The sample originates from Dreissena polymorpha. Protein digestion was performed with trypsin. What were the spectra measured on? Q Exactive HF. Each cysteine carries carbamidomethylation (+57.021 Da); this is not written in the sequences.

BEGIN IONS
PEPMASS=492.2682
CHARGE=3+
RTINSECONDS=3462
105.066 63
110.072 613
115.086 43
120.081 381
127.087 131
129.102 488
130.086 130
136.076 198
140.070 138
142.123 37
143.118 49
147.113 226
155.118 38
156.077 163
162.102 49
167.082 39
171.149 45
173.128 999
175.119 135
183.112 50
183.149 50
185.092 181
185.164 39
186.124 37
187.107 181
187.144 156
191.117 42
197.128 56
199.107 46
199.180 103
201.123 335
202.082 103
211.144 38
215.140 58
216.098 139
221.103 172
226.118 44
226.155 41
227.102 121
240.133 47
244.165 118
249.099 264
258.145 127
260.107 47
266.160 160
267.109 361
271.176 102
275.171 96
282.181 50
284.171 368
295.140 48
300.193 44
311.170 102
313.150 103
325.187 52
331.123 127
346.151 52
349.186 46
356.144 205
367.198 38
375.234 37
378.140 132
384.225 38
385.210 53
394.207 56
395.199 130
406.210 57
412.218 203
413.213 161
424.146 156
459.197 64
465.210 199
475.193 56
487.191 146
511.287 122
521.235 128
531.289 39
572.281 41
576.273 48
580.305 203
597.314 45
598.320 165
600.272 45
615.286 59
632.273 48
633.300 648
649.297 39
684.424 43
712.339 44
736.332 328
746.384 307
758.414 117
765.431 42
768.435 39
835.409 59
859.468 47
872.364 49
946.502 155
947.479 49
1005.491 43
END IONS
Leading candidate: QTTVVSLLGYEHK, very strong, 99%
Molecular formula: C66H107N17O21 | Calculated monoisotopic mass: 1473.7827 Da | Error: +0.0 ppm | Intensity explained: 34% | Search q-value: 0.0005 | Protein: alpha-L-fucosidase (DPMN_120771, A0A9D4GP93) | Protein positions: 413-425 | Species: Dreissena polymorpha
Peak annotations:
m/z 110.072: Imm-H
m/z 129.102: y1-H2O
m/z 130.086: y1-NH3
m/z 136.076: Imm-Y
m/z 147.113: y1
m/z 266.160: y2-H2O
m/z 282.181: int(TVV-H2O)
m/z 284.171: y2
m/z 300.193: int(TVV)
m/z 313.150: b3-H2O
m/z 412.218: b4-H2O
m/z 413.213: y3
m/z 487.191: int(GYEH)
m/z 511.287: b5-H2O
m/z 576.273: y4
m/z 598.320: b6-H2O
m/z 615.286: y5-H2O
m/z 633.300: y5
m/z 746.384: y6
m/z 859.468: y7
m/z 946.502: y8